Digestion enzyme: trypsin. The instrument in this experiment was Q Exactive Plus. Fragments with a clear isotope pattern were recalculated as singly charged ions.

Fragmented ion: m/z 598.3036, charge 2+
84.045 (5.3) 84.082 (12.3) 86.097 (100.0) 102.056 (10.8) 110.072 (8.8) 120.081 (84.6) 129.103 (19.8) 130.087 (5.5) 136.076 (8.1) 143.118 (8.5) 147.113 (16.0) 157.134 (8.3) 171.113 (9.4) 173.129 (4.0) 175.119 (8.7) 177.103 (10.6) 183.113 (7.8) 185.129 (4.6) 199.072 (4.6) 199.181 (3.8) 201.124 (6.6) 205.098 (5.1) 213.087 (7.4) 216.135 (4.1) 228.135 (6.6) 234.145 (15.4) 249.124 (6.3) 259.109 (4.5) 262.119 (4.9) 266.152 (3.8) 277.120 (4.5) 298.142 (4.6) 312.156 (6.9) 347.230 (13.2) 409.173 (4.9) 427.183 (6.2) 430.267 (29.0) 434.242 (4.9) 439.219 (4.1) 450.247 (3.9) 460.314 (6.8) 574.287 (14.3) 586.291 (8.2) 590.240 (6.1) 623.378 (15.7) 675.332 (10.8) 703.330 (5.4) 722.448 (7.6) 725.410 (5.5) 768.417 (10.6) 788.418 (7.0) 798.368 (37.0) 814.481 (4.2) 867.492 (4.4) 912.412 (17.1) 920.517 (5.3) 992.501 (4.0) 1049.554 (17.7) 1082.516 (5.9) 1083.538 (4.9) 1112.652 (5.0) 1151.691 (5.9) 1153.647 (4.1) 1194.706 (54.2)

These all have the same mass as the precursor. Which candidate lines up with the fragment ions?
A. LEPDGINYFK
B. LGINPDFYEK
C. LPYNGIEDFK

B

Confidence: 99%
Fragment ions: immonium E-H2O (84.045) | immonium K-NH3 (84.082) | immonium L/I (86.097) | immonium E (102.056) | immonium F (120.081) | y1-H2O (129.103) | y1-NH3 (130.087) | immonium Y (136.076) | a2 (143.118) | y1 (147.113) | b2 (171.113) | PD internal (213.087) | IN internal (228.135) | y3 (439.219) | y4 (586.291) | y6 (798.368) | y7 (912.412) | y9 (1082.516)